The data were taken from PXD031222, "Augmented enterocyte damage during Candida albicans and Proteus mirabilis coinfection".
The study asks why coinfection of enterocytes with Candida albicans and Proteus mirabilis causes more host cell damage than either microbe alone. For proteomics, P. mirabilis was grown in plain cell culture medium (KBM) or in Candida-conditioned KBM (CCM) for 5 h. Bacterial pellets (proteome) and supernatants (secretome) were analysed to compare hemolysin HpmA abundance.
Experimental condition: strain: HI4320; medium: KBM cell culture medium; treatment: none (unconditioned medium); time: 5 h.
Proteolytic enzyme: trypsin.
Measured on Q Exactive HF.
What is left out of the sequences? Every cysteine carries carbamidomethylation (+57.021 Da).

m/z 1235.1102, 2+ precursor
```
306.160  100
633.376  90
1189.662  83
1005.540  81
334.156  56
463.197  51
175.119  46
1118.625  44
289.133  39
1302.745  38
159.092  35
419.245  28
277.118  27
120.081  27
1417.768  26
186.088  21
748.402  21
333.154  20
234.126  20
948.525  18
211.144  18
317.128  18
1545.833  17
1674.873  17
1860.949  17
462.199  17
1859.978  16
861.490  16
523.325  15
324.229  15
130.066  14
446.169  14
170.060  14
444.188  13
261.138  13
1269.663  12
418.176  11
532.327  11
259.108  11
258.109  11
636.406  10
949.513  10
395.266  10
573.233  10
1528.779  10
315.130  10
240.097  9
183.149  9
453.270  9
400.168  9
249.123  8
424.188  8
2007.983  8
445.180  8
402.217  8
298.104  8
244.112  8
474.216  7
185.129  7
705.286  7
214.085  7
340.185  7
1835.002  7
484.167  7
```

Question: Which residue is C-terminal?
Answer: It is arginine (R).

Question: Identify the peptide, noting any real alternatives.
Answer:
#1 WFEFGQEQDIALGSLDTILMR 0.99

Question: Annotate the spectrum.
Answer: 120.081 is immonium F, 159.092 is immonium W, 175.119 is y1, 185.129 is int(IA), 186.088 is int(GQ), 240.097 is int(QE-H2O), 249.123 is int(FE-CO), 258.109 is int(QE), 259.108 is int(FE-H2O), 277.118 is int(FE), 289.133 is y2-NH3, 306.160 is y2, 315.130 is int(GQE), 333.154 is int(FGQ), 334.156 is b2, 402.217 is y3-NH3, 419.245 is y3, 424.188 is int(FEF), 462.199 is int(EFGQ), 463.197 is b3, 532.327 is y4, 633.376 is y5, 748.402 is y6, 861.490 is y7, 948.525 is y8, 1005.540 is y9, 1118.625 is y10, 1189.662 is y11, 1302.745 is y12, 1417.768 is y13, 1545.833 is y14, 1674.873 is y15

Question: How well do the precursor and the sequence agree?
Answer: Since the calculated m/z is 1235.1096, the error works out to +0.5 ppm.